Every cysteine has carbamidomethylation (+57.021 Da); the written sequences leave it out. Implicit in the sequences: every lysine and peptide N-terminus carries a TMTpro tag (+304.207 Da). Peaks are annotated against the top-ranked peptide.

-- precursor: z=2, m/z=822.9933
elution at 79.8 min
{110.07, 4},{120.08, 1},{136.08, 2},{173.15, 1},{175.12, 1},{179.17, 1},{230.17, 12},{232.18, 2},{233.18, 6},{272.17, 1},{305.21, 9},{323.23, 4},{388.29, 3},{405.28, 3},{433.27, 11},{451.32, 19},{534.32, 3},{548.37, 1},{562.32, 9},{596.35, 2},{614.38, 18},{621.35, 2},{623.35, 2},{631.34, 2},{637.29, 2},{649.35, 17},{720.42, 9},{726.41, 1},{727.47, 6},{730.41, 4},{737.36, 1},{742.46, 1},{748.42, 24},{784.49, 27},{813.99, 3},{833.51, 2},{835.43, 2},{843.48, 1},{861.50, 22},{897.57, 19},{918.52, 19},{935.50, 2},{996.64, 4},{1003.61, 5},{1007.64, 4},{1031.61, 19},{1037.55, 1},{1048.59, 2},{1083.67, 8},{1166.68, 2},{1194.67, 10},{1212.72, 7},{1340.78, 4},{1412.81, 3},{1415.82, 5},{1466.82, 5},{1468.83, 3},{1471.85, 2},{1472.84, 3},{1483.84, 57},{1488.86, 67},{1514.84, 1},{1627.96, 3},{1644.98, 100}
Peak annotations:
136.08  Imm-Y
305.21  tag ion
405.28  a1
433.27  b1
451.32  y1
534.32  a2
562.32  b2
614.38  y2
621.35  a3
631.34  b3-H2O
649.35  b3
720.42  a4
727.47  y3
730.41  b4-H2O
748.42  b4
784.49  y4
813.99  p-H2O++
833.51  a5
861.50  b5
897.57  y5
918.52  b6
996.64  y6
1003.61  a7
1031.61  b7
1083.67  y7
1166.68  a8
1194.67  b8
1212.72  y8
1644.98  p
Sequences that fit:
  QESVLGLYK: secure
Calculated mass: 1643.9744 Da
Mass error: -1.4 ppm
Share of listed intensity explained: 64%
Precursor neutral mass: 1643.972 Da
Residues the ladder does not order: none

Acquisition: Source species: Rattus norvegicus. Sample conditions: material: hippocampus; time: young adult (8 weeks old at start); tmt mix: ethanol gavage and water gavage rats; fraction: 8. Digestion protease: trypsin. Instrument | Q Exactive HF.